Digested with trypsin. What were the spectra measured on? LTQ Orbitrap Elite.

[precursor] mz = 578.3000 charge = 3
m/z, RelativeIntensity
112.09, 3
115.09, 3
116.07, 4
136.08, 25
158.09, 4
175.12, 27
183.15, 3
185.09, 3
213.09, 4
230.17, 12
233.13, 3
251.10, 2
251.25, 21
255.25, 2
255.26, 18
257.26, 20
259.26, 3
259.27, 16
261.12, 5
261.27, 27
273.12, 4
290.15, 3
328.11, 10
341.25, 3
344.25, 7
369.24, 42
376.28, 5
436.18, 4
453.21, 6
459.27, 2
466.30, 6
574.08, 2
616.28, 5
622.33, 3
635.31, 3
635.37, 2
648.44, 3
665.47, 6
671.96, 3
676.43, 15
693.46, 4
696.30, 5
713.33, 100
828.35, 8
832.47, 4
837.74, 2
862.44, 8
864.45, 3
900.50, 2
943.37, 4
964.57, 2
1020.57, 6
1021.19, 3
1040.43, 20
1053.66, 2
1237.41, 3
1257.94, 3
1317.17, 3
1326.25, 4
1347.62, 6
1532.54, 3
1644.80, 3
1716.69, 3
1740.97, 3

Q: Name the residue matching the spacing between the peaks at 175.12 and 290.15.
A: The spacing comes out at 115.03. That corresponds to aspartate (D), residue mass 115.03.

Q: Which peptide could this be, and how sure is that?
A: [+229.1629]-RPPLPDDPYYDR
Match confidence: almost certain, 99%
Competing matches: none

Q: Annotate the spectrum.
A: imm R-NH3 112.09; imm Y 136.08; y1-NH3 158.09; y1 175.12; int PD-CO 185.09; int PD 213.09; intact tag 230.17; int PY-CO 233.13; int PY 261.12; y2-NH3 273.12; y2 290.15; int PDD 328.11; y3-NH3 436.18; y3 453.21; b2-NH3 466.30; y4 616.28; int PPLPDD 635.31; a4 665.47; b4-NH3 676.43; b4 693.46; y5-NH3 696.30; y5 713.33; y6 828.35; y7 943.37; b7 1020.57; y8 1040.43; y11 1347.62

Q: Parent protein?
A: RRM domain-containing protein (MGAL_10B020971, A0A8B6BZT7), residues 306 to 317.

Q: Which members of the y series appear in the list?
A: y1, y2, y3, y4, y5, y6, y7, y8 and y11.